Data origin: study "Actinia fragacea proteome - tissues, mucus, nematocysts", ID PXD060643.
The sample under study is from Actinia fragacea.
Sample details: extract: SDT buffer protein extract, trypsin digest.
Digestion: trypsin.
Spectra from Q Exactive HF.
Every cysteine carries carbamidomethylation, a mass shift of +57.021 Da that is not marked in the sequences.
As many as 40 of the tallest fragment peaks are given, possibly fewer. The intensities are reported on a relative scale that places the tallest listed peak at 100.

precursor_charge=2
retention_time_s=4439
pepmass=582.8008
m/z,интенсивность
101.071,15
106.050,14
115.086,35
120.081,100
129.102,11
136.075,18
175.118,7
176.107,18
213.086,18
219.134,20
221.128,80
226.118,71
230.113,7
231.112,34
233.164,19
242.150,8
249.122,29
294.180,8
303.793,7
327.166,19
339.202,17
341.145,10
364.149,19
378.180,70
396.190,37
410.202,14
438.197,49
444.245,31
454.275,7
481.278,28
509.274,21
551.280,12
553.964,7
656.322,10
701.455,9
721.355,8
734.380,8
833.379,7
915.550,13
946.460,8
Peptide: FTFIPDPQIS (0.99)
PTMs: none; Theoretical neutral mass: 1163.5863 Da; Mass error: +0.7 ppm; Intensity explained: 75%; Bonds covered: 6 of 9; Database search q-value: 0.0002; Protein match: non-specific serine/threonine protein kinase (LOC116299811, A0A6P8IEL8); Protein positions: 455-464; Measured neutral mass: 1163.587 Da; Residues the ladder does not order: F1-T2, P5-D6, P7-Q8
Ions assigned: 101.071 imm(Q), 106.050 y1, 120.081 imm(F), 213.086 int(PD), 219.134 y2, 221.128 a2, 226.118 int(PQ), 231.112 b2-H2O, 242.150 int(QI), 249.122 b2, 339.202 int(PQI), 341.145 int(DPQ), 378.180 b3-H2O, 396.190 b3, 438.197 int(PDPQ), 444.245 y4, 481.278 a4, 509.274 b4, 551.280 int(PDPQI), 656.322 y6, 721.355 b6, 946.460 b8